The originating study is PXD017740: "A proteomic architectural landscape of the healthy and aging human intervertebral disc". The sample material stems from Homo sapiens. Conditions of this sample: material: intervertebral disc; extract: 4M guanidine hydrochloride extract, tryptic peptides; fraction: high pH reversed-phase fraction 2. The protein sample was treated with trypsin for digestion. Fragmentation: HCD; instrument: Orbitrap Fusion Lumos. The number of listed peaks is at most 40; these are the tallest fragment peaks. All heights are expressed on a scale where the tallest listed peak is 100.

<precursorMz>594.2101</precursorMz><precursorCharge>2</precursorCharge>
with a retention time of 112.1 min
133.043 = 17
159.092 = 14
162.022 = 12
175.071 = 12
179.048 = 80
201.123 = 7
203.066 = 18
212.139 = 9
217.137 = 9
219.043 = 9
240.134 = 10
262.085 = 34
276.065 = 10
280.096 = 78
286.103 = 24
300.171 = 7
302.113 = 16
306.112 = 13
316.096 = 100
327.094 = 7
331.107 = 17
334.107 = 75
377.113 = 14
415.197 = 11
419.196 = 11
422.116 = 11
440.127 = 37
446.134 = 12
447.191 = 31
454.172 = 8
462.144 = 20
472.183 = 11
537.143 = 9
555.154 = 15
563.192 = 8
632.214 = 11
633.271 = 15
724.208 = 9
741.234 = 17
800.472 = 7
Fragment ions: 179.048 -> y1 | 280.096 -> y2 | 440.127 -> y3 | 555.154 -> y4 | 741.234 -> y5 | 203.066 -> b2 | 334.107 -> b3 | 447.191 -> b4 | 633.271 -> b5 | 262.085 -> y2-H2O | 422.116 -> y3-H2O | 537.143 -> y4-H2O | 316.096 -> b3-H2O | 175.071 -> a2 | 306.112 -> a3 | 419.196 -> a4 | 276.065 -> int(DC[Carbamidomethyl]) | 300.171 -> int(IW) | 302.113 -> int(WD) | 377.113 -> int(DC[Carbamidomethyl]T) | 415.197 -> int(IWD) | 462.144 -> int(WDC[Carbamidomethyl]) | 563.192 -> int(WDC[Carbamidomethyl]T) | 133.043 -> immonium C(cam) | 159.092 -> immonium W
Putative peptide: DSMIWDC[Carbamidomethyl]TC[Carbamidomethyl] 99%
Elemental formula: C47H70N12O18S3
Mass error: -3.1 ppm
Bond coverage: 7 of 8
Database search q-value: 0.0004
Protein: Fibronectin (FN1, P02751)
Protein's organism: Homo sapiens
Measured neutral mass: 1186.406 Da
Cleavage: one end was not made by the enzyme